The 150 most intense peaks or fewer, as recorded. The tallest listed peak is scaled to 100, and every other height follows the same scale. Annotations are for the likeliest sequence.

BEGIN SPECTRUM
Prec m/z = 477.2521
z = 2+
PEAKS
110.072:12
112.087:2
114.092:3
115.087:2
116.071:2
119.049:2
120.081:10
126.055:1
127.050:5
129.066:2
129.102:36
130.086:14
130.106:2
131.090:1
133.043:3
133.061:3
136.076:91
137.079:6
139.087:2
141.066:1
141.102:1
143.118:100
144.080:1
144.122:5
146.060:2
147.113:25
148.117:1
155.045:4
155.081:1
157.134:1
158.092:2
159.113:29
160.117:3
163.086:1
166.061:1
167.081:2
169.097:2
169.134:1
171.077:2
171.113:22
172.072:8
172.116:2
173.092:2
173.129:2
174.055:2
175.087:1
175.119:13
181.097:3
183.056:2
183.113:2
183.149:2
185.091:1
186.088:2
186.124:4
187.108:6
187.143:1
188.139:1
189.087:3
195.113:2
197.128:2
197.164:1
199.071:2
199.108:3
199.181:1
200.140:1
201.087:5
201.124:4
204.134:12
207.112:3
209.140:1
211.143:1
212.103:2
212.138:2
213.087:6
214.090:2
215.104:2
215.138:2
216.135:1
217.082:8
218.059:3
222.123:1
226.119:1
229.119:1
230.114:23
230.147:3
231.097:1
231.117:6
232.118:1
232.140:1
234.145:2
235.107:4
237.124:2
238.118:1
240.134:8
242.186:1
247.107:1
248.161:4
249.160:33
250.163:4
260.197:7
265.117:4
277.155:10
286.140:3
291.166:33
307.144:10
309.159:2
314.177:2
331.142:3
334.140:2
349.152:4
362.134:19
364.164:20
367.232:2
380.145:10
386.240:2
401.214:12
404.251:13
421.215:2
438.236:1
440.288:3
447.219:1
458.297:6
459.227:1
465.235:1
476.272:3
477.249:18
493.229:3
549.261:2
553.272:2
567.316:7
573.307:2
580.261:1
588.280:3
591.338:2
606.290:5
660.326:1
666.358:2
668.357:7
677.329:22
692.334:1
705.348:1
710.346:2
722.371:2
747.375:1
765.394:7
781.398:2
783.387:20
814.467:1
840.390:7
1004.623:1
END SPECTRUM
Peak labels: a2 143.118; Y immonium 136.076; y1-H2O 129.102; int. YL-CO 249.160; y3 291.166; y1 147.113; b2 171.113; y7 783.387; int. DTY-H2O 362.134; precursor++ 477.249; y1-NH3 130.086; y4 404.251; y2 204.134; int. YL 277.155; int. DTY 380.145; int. DT 217.082; y6 668.357; y5 567.316; y2-NH3 187.108; Y immonium M+1 137.079; a2 M+1 144.122; int. YL-CO M+1 250.163; int. TY 265.117; int. LS 201.124; y2-H2O 186.124; int. DT-CO 189.087; b3 286.140; int. DTYL 493.229; int. LS-H2O 183.113; int. TY-CO 237.124; y1-H2O M+1 130.106; y4-H2O 386.240; int. VD 215.104; int. DT-H2O 199.071; b2 M+1 172.116; int. LS-CO 173.129; int. TYLS 465.235; y1 M+1 148.117; int. TY-H2O 247.107; y1-NH3 M+1 131.090
Suggested sequence: AVDTYLSGK
Conf.: 99%
Mass error: +3.2 ppm
Share of listed intensity explained: 59%
Residues the ladder does not order: A1-V2

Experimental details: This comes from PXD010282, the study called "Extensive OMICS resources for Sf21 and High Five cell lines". The study covers Spodoptera frugiperda and Trichoplusia ni. Sample details: strain: Sf21; material: cells; extract: tryptic peptides, high pH reversed-phase prefractionated; method: MaxQuant Andromeda peak list, HCD FTMS. Protease: trypsin. Processing: isotope clusters collapsed and converted to charge 1; other peaks left as measured.